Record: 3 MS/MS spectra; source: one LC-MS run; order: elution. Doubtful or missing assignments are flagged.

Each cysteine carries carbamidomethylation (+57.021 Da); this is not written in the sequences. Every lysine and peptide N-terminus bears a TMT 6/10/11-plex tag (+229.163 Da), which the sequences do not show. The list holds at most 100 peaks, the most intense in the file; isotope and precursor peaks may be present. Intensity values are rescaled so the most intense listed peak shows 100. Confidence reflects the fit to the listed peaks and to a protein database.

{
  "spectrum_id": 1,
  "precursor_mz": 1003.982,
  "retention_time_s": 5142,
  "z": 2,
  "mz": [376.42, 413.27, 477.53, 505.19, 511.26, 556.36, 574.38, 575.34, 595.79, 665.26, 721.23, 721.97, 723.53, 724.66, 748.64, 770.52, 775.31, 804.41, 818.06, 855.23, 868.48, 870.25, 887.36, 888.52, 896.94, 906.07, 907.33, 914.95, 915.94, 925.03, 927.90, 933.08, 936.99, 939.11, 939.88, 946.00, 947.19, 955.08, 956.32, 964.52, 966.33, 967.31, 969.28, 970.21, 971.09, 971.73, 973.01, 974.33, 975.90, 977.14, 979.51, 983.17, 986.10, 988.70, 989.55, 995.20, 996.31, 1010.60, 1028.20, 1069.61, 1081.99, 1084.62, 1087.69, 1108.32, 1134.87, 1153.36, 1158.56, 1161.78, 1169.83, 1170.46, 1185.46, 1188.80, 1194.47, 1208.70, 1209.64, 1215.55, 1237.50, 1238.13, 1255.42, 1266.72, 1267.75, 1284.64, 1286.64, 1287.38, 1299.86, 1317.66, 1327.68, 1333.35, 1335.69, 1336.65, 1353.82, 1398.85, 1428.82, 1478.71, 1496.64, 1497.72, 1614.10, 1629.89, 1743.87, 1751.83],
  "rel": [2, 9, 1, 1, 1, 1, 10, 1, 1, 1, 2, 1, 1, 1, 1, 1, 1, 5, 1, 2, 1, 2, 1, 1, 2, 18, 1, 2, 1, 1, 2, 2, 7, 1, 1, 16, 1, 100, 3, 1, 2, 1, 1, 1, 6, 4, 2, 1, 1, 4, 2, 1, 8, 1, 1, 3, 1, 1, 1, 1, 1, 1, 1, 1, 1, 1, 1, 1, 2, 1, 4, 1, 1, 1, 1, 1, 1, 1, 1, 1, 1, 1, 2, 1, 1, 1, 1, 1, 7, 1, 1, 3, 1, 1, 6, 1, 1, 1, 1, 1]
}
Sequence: GGS[Phospho]PLTTTQGGS[Phospho]PTK, 0.98
Share of listed intensity explained: 55%
Order taken from the database: G1-S3, P4-L5, T7-Q9, G10-S12, P13-T14
Fragment annotation: y1 376.42, b3-H3PO4 413.27, y3 574.38, y3 isotope 575.34, b6-H2O 804.41, y6 855.23, prec-H3PO4++ 955.08, y7-NH3 966.33, y7-NH3 isotope 967.31, y8-H3PO4 986.10, y9 1185.46, y10 1286.64, b12-H3PO4 1335.69, b12-H3PO4 isotope 1336.65, y12-H3PO4 1398.85, y12 1496.64, y12 isotope 1497.72

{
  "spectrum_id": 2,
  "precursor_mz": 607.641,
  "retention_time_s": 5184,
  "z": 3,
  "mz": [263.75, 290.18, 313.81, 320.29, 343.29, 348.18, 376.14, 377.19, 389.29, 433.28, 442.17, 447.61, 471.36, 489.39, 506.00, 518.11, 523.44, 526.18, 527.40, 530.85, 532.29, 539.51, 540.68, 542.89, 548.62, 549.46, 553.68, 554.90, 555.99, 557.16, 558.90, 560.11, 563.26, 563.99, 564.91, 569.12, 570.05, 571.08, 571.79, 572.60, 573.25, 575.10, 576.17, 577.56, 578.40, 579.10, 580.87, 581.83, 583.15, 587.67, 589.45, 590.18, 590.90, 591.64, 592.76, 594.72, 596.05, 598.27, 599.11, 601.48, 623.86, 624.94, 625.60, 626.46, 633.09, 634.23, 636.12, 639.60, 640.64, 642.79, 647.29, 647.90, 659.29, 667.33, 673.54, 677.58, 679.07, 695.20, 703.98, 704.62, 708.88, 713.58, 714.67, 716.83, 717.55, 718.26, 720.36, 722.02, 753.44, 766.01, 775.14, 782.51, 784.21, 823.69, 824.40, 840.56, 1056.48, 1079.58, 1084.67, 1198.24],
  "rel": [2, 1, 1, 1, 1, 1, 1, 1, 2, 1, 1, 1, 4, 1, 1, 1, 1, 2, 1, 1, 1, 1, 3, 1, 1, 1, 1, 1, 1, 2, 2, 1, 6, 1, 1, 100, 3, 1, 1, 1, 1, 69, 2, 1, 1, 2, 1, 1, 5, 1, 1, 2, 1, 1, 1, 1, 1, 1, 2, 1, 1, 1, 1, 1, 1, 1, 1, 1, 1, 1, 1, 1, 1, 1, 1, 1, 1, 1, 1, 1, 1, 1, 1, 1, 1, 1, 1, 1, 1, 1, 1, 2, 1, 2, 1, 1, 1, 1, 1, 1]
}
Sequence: LPVS[Phospho]SSTSNLHVDR, 0.30 or LPVSS[Phospho]STSNLHVDR, 0.25 or LPVSSS[Phospho]TSNLHVDR, 0.20 or LPVSSSTS[Phospho]NLHVDR, 0.05 or something else, 0.20
These differ only in where the modification sits.
Fragment annotation, assuming the first: y4++ 263.75, y8++ 471.36, prec-H3PO4+++ 575.10, b6-H3PO4 782.51

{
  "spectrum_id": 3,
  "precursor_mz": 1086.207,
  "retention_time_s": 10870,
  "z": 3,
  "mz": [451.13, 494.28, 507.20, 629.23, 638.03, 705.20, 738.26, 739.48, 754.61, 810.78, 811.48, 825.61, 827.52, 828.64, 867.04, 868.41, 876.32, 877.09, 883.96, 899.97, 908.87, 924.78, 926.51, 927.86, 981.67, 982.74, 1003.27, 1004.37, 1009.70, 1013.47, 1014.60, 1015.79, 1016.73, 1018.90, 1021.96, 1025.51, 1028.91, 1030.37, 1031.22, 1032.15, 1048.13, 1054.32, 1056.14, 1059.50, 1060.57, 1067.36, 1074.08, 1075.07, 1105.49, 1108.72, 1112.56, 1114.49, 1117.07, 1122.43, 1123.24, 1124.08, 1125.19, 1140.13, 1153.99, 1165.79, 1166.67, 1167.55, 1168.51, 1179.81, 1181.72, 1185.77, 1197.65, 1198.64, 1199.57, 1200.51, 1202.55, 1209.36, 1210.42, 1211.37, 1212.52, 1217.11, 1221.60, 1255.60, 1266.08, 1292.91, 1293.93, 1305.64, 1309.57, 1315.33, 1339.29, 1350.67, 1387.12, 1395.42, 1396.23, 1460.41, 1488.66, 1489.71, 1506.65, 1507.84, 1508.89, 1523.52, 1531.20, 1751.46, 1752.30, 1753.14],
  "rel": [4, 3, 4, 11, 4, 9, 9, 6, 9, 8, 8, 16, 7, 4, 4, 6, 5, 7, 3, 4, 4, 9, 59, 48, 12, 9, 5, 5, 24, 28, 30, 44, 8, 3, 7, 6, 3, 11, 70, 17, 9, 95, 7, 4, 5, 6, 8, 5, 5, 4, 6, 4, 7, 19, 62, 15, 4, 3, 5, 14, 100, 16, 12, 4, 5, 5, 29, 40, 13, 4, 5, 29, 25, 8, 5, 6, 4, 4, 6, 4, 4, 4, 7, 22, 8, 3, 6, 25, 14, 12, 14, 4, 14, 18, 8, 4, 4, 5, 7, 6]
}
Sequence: GTQLPTVSPSPPVM[Oxidation]IPTVPHTEYIEGS[Phospho]P, 0.90
Share of listed intensity explained: 26%
Order taken from the database: G1-L4, P5-T6, P11-V13, M14-I15, P16-V18, P19-P28
Fragment annotation: y4-H2O 451.13, b4 629.23, y12++ or y13-H3PO4++ 705.20, b6 827.52, b6 isotope 828.64, y15++ 883.96, b7 926.51, y18-H3PO4++ or y17++ 981.67, b8 1013.47, b18-H2O++ 1015.79, y18++ 1030.37, y19++ 1074.08, y21-H3PO4++ 1117.07, y20++ 1122.43, b10 1197.65, y10 1209.36, y10 isotope 1210.42, y23-H3PO4++ 1217.11, y13-H2O 1488.66, y13-H2O isotope 1489.71, y13 1506.65

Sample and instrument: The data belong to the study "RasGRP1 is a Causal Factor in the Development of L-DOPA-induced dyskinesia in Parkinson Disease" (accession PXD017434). The sample derives from Mus musculus. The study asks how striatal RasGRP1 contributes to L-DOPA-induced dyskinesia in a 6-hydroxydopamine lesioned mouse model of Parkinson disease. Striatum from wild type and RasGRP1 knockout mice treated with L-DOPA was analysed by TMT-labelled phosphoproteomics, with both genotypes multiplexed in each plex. Proteins were cut into peptides with trypsin. Instrument = Orbitrap Fusion; fragmentation = CID. Fragment m/z values are accurate only to about 0.5.